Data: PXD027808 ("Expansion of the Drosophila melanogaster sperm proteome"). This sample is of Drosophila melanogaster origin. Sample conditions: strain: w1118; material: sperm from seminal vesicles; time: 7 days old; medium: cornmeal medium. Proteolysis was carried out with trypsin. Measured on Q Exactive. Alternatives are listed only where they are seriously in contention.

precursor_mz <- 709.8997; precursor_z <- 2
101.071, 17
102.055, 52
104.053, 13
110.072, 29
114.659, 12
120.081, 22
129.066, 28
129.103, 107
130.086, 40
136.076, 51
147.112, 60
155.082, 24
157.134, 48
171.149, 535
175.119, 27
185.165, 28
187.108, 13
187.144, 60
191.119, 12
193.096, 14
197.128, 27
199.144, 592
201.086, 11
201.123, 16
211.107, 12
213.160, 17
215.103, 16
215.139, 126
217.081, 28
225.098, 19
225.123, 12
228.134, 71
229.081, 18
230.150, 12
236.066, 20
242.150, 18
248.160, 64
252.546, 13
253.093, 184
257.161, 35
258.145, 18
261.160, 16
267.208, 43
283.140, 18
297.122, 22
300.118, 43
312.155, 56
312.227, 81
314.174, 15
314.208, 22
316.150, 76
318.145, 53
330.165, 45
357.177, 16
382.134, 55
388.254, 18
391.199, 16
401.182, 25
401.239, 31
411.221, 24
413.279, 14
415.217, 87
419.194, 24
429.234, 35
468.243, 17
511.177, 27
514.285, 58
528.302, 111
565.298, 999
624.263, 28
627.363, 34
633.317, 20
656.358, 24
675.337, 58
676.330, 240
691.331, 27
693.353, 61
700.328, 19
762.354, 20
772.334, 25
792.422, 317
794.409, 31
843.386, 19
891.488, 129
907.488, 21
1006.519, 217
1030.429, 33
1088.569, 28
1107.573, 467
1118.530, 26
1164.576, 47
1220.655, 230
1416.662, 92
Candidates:
1) VVITDVVQPGYTK 0.99
Formula: C65H107N15O20
Calculated monoisotopic mass: 1417.7817 Da
Backbone bonds with an ion: 11 of 12
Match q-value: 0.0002
Observed mass: 1417.785 Da
Stretches of unproven order: none
Annotation: 101.071 = immonium Q, 129.103 = y1-H2O, 130.086 = y1-NH3, 136.076 = immonium Y, 147.112 = y1, 155.082 = int PG, 171.149 = a2, 185.165 = int VI-CO, 187.108 = int DV-CO, 187.144 = int IT-CO, 197.128 = int IT-H2O, 199.144 = b2, 213.160 = int VI, 215.103 = int DV, 215.139 = int IT, 217.081 = int TD, 228.134 = int VQ, 230.150 = y2-H2O, 248.160 = y2, 283.140 = int QPG, 312.155 = int ITD-H2O, 312.227 = b3, 314.208 = int VIT, 316.150 = int TDV, 318.145 = int PGY, 330.165 = int ITD, 411.221 = y3, 413.279 = b4, 415.217 = int TDVV, 419.194 = int PGYT, 429.234 = int VITD, 468.243 = y4, 528.302 = b5, 565.298 = y5, 627.363 = b6, 675.337 = y6-H2O, 676.330 = y6-NH3, 693.353 = y6, 792.422 = y7, 891.488 = y8, 1006.519 = y9, 1107.573 = y10, 1220.655 = y11
Apparently also in the isolation window: DHEEIFEEIQK (2+), giving 253.093 = b2, 382.134 = b3, 388.254 = y3, 511.177 = b4, 624.263 = b5, 1164.576 = y9